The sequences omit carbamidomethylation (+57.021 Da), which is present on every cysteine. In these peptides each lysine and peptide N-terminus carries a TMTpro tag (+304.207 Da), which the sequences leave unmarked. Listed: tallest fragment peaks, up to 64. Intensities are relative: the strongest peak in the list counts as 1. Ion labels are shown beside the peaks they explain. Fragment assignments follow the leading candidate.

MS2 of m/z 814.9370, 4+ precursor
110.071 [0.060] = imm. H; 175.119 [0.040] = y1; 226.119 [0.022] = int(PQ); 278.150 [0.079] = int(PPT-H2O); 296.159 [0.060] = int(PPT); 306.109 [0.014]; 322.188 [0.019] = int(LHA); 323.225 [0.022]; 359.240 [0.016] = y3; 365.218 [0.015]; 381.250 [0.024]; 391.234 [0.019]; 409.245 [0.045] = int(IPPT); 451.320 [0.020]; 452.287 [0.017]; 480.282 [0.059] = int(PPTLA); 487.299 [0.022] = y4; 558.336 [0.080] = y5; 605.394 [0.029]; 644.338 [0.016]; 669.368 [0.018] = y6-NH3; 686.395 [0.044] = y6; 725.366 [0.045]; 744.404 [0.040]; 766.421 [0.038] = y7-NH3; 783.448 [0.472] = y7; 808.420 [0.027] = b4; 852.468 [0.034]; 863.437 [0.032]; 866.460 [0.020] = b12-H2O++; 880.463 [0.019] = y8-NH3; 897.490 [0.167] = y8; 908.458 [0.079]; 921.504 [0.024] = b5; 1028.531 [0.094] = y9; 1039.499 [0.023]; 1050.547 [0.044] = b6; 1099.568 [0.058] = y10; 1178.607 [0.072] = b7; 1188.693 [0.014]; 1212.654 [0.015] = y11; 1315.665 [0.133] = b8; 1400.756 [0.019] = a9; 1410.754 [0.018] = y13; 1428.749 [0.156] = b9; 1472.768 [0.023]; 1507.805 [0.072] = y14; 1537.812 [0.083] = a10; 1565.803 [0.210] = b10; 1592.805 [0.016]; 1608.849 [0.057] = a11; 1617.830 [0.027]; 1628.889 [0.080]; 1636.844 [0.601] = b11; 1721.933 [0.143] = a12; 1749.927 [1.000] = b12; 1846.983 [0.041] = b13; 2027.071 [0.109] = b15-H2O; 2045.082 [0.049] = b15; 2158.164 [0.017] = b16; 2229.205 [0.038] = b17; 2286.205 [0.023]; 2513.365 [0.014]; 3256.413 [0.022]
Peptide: CITELEQHLHAIPPTLAMNPQAQALR
Confidence in the match: confident
PTMs: only the fixed ones | Formula: C136[13C]7H235N39[15N]2O41S2 | Precursor mass error: +0.2 ppm | Cleavages seen: 20 of 25 | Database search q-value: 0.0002 | Observed mass: 3255.719 Da | Order taken from the database: C1-E4, P14-T15, A24-L25

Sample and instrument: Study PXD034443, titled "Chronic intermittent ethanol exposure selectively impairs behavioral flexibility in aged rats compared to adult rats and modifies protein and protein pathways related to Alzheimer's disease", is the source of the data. The sample was sourced from Rattus norvegicus. The sample: material: hippocampus; time: young adult (8 weeks old at start); tmt mix: ethanol gavage and water gavage rats; fraction: 6. Proteins were subjected to digestion with trypsin. What were the spectra measured on? Q Exactive HF.